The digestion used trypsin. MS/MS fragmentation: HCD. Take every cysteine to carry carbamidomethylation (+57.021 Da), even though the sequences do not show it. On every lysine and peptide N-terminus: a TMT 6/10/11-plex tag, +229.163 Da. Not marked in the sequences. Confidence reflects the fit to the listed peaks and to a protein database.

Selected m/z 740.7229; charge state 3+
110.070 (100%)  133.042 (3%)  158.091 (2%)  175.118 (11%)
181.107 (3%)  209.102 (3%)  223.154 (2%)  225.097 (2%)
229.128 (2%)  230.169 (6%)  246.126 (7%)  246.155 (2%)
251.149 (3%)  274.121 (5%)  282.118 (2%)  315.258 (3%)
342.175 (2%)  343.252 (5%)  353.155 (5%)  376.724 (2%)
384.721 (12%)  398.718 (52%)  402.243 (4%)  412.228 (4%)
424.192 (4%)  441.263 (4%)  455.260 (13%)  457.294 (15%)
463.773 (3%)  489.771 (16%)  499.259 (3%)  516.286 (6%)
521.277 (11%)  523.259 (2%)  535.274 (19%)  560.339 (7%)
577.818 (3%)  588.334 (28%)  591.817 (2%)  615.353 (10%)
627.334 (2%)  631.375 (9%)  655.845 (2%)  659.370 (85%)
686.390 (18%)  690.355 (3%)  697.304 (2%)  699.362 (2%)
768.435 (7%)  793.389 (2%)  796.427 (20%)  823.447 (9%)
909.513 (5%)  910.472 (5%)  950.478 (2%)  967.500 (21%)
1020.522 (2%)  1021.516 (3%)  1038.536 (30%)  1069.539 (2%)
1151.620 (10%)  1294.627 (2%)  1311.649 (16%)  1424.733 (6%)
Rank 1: INMAHLCIAGSHAVNGVAR
Chance of being right: 99%
Modifications: only the fixed ones; Calculated mass: 2219.1619 Da; Precursor mass error: -6.7 ppm; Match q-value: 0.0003; Neutral mass: 2219.147 Da
Annotated peaks: y1 (175.118); y2 (246.155); y4 (402.243); y5 (516.286); y6 (615.353); y7 (686.390); y8 (823.447); y8²⁺ (412.228); y9 (910.472); y10 (967.500); y11 (1038.536); y12 (1151.620); y13 (1311.649); y14 (1424.733); b1 (343.252); b2 (457.294); b3 (588.334); b4 (659.370); b5 (796.427); b5²⁺ (398.718); b6 (909.513); b6²⁺ (455.260); b7 (1069.539); b7²⁺ (535.274); b8²⁺ (591.817); b9²⁺ (627.334); b10²⁺ (655.845); b11²⁺ (699.362); y1-NH3 (158.091); y2-NH3 (229.128); y5-NH3 (499.259); y10-NH3 (950.478); y11-H2O (1020.522); y11-NH3 (1021.516); y13-NH3 (1294.627); b11-H2O²⁺ (690.355); a1 (315.258); a3 (560.339); a4 (631.375); a5 (768.435); internal AH-CO (181.107); internal AH (209.102); internal HL-CO (223.154); internal SH (225.097); internal LC-CO (246.126); internal HL (251.149); internal LC (274.121); internal GSH (282.118); internal AVNG (342.175); internal AGSH (353.155); H immonium (110.070); C(cam) immonium (133.042); tag ion (230.169)